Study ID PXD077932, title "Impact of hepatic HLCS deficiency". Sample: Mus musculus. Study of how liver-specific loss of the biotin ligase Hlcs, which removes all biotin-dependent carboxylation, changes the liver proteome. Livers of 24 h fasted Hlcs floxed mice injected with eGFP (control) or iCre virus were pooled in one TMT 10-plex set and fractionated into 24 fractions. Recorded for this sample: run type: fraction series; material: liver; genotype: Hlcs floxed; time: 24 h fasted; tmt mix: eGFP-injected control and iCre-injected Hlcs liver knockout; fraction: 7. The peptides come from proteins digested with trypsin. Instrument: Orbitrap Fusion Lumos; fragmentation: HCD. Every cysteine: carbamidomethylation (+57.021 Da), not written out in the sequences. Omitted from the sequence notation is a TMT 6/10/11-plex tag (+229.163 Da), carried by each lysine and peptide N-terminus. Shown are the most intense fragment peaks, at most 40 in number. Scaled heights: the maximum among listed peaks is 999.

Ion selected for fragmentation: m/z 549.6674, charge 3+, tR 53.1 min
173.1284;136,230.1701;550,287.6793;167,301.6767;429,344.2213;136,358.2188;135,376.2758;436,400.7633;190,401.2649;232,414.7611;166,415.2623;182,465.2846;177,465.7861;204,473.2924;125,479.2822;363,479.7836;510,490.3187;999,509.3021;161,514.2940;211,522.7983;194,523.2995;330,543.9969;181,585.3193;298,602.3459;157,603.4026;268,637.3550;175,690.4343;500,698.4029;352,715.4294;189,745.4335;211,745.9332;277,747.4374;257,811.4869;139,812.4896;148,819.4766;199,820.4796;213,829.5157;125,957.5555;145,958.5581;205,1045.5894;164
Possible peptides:
- RSELLESLNK (prob. 0.99)
Modifications: only the fixed ones
Formula: C66[13C]8H129N17[15N]2O22
Calculated monoisotopic mass: 1645.9769 Da
Bonds covered: 7 of 9
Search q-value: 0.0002
Source protein: Pregnancy zone protein (Pzp, Q61838)
Position in protein: 1175-1184
Species: Mus musculus
Order not shown by the fragments: R1-E3
Peak annotations:
m/z 230.1701: cleaved tag
m/z 301.6767: b3++
m/z 358.2188: b4++
m/z 376.2758: y1
m/z 414.7611: b5++
m/z 473.2924: y2-NH3
m/z 479.2822: b6++
m/z 490.3187: y2
m/z 522.7983: b7++
m/z 585.3193: b3-NH3
m/z 602.3459: b3
m/z 603.4026: y3
m/z 690.4343: y4
m/z 698.4029: b4-NH3
m/z 715.4294: b4
m/z 811.4869: b5-NH3
m/z 819.4766: y5
m/z 957.5555: b6